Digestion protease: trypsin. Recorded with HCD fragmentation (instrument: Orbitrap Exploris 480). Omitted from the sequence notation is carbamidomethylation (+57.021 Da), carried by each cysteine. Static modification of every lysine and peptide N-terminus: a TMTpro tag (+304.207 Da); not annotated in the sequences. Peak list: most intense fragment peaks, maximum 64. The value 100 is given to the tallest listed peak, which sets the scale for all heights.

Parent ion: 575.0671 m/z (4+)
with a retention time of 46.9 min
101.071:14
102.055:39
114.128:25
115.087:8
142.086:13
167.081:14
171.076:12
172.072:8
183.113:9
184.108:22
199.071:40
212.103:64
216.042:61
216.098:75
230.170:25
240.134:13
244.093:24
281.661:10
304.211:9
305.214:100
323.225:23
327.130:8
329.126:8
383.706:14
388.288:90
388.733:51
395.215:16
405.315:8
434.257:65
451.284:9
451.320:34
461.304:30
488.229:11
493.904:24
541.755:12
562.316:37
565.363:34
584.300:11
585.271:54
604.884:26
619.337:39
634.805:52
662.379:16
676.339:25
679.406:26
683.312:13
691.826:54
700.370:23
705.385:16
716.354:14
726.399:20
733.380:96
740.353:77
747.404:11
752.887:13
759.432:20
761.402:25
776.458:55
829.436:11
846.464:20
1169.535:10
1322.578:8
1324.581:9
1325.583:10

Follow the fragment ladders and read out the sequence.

The neutral mass calculated from the precursor m/z 575.0671 and charge 4+ is 2296.239 Da.

y ladder (C-terminus first), start = water + proton (19.018):
y1 451.320: +432.302 = K(+304.21)
y2 565.363: +114.043 = N
y3 679.406: +114.043 = N
y4 776.458: +97.052 = P
Gap between the last y ion and the whole peptide (MH+): 1520.79 = an unassigned stretch

The b series goes from the N-terminus, and its starting value is a proton (1.007):
b1 434.257: +433.250 = E with the terminal +304.21
b2 562.316: +128.059 = Q
b3 619.337: +57.021 = G
b4 733.380: +114.043 = N
b5 846.464: +113.084 = L/I

b 846.464 plus y 776.458 differs from the neutral mass plus two protons by 675.33 = an unassigned stretch

The steps fix EQGNL[gap 675.33]PNNK, where a mass stands for residues that they leave open. Mass does not tell L from I, so L stands for either.

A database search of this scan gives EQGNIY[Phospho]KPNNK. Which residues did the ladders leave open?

675.33: Y[Phospho]K[TMTpro], 675.332 by calculation
Whole peptide: calculated 2296.240 Da, measured 2296.239.

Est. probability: 99%
Identified fragments: {"y(1)": 451.32, "y(2)": 565.36, "y(3)": 679.41, "y(4)": 776.46, "y(4)(2+)": 388.73, "y(5)(2+)": 604.88, "y(6)(2+)": 726.40, "b(1)": 434.26, "b(2)": 562.32, "b(3)": 619.34, "b(4)": 733.38, "b(5)": 846.46, "b(7)(2+)": 761.40, "y(3)-NH3": 662.38, "y(4)-NH3": 759.43, "b(4)-NH3": 716.35, "b(5)-NH3": 829.44, "b(7)-NH3(2+)": 752.89, "a(4)": 705.39, "Imm-Q": 101.07, "Imm-E": 102.06, "Imm-Y(ph)": 216.04, "tag ion": 305.21}